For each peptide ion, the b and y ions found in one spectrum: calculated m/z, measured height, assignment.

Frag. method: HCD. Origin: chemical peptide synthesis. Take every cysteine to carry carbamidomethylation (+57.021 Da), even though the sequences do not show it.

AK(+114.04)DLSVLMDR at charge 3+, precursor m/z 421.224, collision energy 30
175.119[37] <y1>,
267.639[2] <y4 2+>,
290.146[16] <y2>,
314.182[4] <b2>,
315.166[2] <b5 2+>,
421.186[100] <y3>,
421.243[5] <b7 2+>,
429.209[9] <b3>,
534.270[65] <y4>,
542.293[5] <b4>,
629.325[15] <b5>,
633.339[12] <y5>,
720.371[5] <y6>,
728.394[12] <b6>

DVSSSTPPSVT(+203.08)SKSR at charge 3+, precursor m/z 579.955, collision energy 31
175.119[1] <y1>,
215.103[48] <b2>,
262.151[1] <y2>,
302.135[10] <b3>,
389.167[2] <b4>,
477.278[2] <y4>,
532.783[3] <y8 2+>,
577.246[1] <b6>,
581.309[100] <y9 2+>,
631.833[6] <y10 2+>,
675.349[4] <y11 2+>,
718.865[6] <y12 2+>,
762.381[18] <y13 2+>,
781.405[2] <y5>,
880.473[1] <y6>,
967.505[2] <y7>,
1064.558[11] <y8>,
1161.611[19] <y9>

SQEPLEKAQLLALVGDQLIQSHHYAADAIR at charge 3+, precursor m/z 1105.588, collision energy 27
175.119[60] <y1>,
216.098[40] <b2>,
345.140[60] <b3>,
359.240[100] <y3>,
616.341[40] <y6>,
634.810[20] <y11 2+>,
654.862[20] <b12 2+>,
684.320[40] <b6>,
779.405[40] <y7>,
811.924[80] <y14 2+>,
812.415[40] <b7>,
883.452[40] <b8>,
897.948[60] <y16 2+>,
916.464[60] <y8>,
947.482[40] <y17 2+>,
967.533[20] <b18 2+>,
1004.024[40] <y18 2+>,
1039.542[60] <y19 2+>,
1053.522[20] <y9>,
1096.085[60] <y20 2+>,
1140.554[40] <y10>,
1152.627[40] <y21 2+>,
1216.656[60] <y22 2+>,
1237.679[20] <b11>,
1252.174[100] <y23 2+>,
1268.613[60] <y11>,
1316.222[40] <y24 2+>,
1380.743[40] <y25 2+>,
1381.697[40] <y12>,
1421.800[20] <b13>,
1478.762[40] <b27 2+>,
1485.812[60] <y27 2+>

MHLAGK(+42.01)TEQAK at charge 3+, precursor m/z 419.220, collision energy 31
147.113[18] <y1>,
218.150[24] <y2>,
269.107[100] <b2>,
288.653[3] <y5 2+>,
340.681[2] <b6 2+>,
346.208[17] <y3>,
373.706[3] <y6 2+>,
382.191[73] <b3>,
391.205[2] <b7 2+>,
453.228[25] <b4>,
475.251[29] <y4>,
510.249[14] <b5>,
576.299[73] <y5>,
680.355[9] <b6>,
746.404[1] <y6>,
803.426[2] <y7>,
874.463[2] <y8>

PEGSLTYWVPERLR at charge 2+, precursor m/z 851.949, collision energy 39
175.119[81] <y1>,
227.103[100] <b2>,
284.124[75] <b3>,
288.203[31] <y2>,
371.156[60] <b4>,
444.304[28] <y3>,
478.277[4] <y7 2+>,
484.240[11] <b5>,
559.809[5] <y8 2+>,
585.288[11] <b6>,
666.875[5] <y10 2+>,
670.399[61] <y5>,
738.902[29] <y12 2+>,
748.351[5] <b7>,
769.468[21] <y6>,
803.423[9] <y13 2+>,
955.547[26] <y7>,
1033.499[6] <b9>,
1118.611[24] <y8>,
1219.658[18] <y9>,
1332.742[5] <y10>,
1415.695[6] <b12>,
1476.796[6] <y12>

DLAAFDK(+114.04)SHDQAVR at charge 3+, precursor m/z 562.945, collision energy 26
175.119[4] <y1>,
229.118[29] <b2>,
274.187[1] <y2>,
300.155[17] <b3>,
371.193[5] <b4>,
473.283[2] <y4>,
527.773[9] <y8 2+>,
585.286[16] <y9 2+>,
588.310[3] <y5>,
658.821[46] <y10 2+>,
694.339[60] <y11 2+>,
725.369[3] <y6>,
729.858[100] <y12 2+>,
786.400[2] <y13 2+>,
812.401[5] <y7>

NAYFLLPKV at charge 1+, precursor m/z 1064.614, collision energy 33
186.087[14] <b2>,
246.181[16] <y2>,
343.234[62] <y3>,
349.151[100] <b3>,
456.318[12] <y4>,
496.219[63] <b4>,
569.402[4] <y5>,
609.303[27] <b5>,
716.471[2] <y6>,
722.387[6] <b6>

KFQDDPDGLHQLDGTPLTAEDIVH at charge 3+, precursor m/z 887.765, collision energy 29
156.077[100] <y1>,
255.145[29] <y2>,
519.256[14] <b4>,
577.267[21] <b10 2+>,
634.283[29] <b5>,
641.297[43] <b11 2+>,
697.839[14] <b12 2+>,
755.352[21] <b13 2+>,
783.863[7] <b14 2+>,
784.384[14] <y7>,
823.413[14] <y15 2+>,
834.387[29] <b15 2+>,
846.363[14] <b7>,
939.455[7] <b17 2+>,
994.520[29] <y9>,
1014.505[14] <y19 2+>,
1016.468[21] <b9>,
1147.532[14] <b21 2+>,
1152.589[14] <y11>,
1153.527[7] <b10>,
1267.616[7] <y12>

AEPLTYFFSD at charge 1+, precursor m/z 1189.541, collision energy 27
201.087[13] <b2>,
221.077[7] <y2>,
298.140[31] <b3>,
368.145[32] <y3>,
411.224[18] <b4>,
512.271[44] <b5>,
515.214[16] <y4>,
675.335[68] <b6>,
678.277[19] <y5>,
779.325[14] <y6>,
822.403[77] <b7>,
969.472[34] <b8>,
989.461[100] <y8>,
1056.504[9] <b9>

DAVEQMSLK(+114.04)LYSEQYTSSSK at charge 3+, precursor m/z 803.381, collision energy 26
147.113[10] <y1>,
187.071[77] <b2>,
286.140[46] <b3>,
321.177[8] <y3>,
408.209[23] <y4>,
415.182[15] <b4>,
509.257[26] <y5>,
543.241[14] <b5>,
590.262[8] <y10 2+>,
672.320[42] <y6>,
674.281[10] <b6>,
767.873[25] <y12 2+>,
800.378[27] <y7>,
824.415[8] <y13 2+>,
867.931[15] <y14 2+>,
874.398[12] <b8>,
929.421[28] <y8>,
933.451[22] <y15 2+>,
997.480[15] <y16 2+>,
1016.453[100] <y9>,
1062.002[27] <y17 2+>,
1111.536[14] <y18 2+>,
1116.535[10] <b9>,
1179.516[83] <y10>,
1292.600[45] <y11>

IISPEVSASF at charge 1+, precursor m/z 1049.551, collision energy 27
227.175[5] <b2>,
253.118[4] <y2>,
314.207[13] <b3>,
324.155[2] <y3>,
411.187[3] <y4>,
411.260[4] <b4>,
510.256[10] <y5>,
540.303[25] <b5>,
639.371[43] <b6>,
726.403[14] <b7>,
736.351[100] <y7>,
797.440[18] <b8>,
823.383[35] <y8>,
884.472[8] <b9>

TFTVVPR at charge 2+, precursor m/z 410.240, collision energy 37
175.119[24] <y1>,
249.123[15] <b2>,
272.172[47] <y2>,
350.171[2] <b3>,
371.240[34] <y3>,
470.309[38] <y4>,
571.356[100] <y5>,
718.425[4] <y6>

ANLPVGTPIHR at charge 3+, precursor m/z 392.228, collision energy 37
156.593[1] <y2 2+>,
175.119[48] <y1>,
186.087[100] <b2>,
261.661[18] <y4 2+>,
299.171[4] <b3>,
312.178[31] <y2>,
390.230[1] <y7 2+>,
425.262[16] <y3>,
438.756[2] <y8 2+>,
522.315[68] <y4>,
623.362[7] <y5>,
680.384[83] <y6>,
779.452[34] <y7>,
876.505[4] <y8>

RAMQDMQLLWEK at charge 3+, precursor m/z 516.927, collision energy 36
147.113[11] <y1>,
228.146[5] <b2>,
276.155[13] <y2>,
301.639[3] <b5 2+>,
359.186[17] <b3>,
462.235[27] <y3>,
487.245[13] <b4>,
575.319[16] <y4>,
602.271[100] <b5>,
688.403[16] <y5>,
733.312[15] <b6>,
816.461[6] <y6>,
861.371[12] <b7>,
974.455[2] <b8>